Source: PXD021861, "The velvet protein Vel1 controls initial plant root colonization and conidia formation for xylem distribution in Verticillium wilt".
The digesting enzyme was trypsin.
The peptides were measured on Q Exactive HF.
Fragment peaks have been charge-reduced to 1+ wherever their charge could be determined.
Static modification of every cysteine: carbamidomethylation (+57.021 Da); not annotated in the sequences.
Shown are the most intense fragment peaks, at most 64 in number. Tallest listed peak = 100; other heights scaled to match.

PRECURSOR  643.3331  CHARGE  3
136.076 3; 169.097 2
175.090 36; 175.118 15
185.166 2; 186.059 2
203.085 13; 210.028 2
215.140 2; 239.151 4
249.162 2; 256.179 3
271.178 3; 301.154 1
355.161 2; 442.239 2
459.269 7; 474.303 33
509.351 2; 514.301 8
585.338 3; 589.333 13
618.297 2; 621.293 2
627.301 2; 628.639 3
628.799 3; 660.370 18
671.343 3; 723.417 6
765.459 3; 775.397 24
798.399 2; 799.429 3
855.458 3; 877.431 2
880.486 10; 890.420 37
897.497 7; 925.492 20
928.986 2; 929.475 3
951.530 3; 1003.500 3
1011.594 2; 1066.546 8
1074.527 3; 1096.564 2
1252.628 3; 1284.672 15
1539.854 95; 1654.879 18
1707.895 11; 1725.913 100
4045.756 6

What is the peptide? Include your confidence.
AMADVRPLAIDDADSVIR 0.99

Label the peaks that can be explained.
175.09 = a2; 175.12 = y1; 203.09 = b2; 256.18 = int(VR); 271.18 = y2-NH3; 442.24 = int(ADVR); 474.30 = y4; 589.33 = y5; 627.30 = b6-NH3; 660.37 = y6; 775.40 = y7; 877.43 = b17^2+; 890.42 = y8; 897.50 = a9; 925.49 = b9; 928.99 = y17^2+; 1003.50 = y9; 1074.53 = y10; 1284.67 = y12; 1539.85 = y14; 1654.88 = y15; 1707.90 = y16-H2O; 1725.91 = y16

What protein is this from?
homocitrate synthase (BJF96_g1292, A0A2J8E7U1), residues 405 to 422.

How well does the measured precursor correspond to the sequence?
The mass error is -3.0 ppm, as the calculated m/z is 643.3350.

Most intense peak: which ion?
m/z 1725.913 is assigned as y16, that is, the last 16 residues (ADVRPLAIDDADSVIR), charge 1+.

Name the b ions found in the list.
b2, b9 and b17.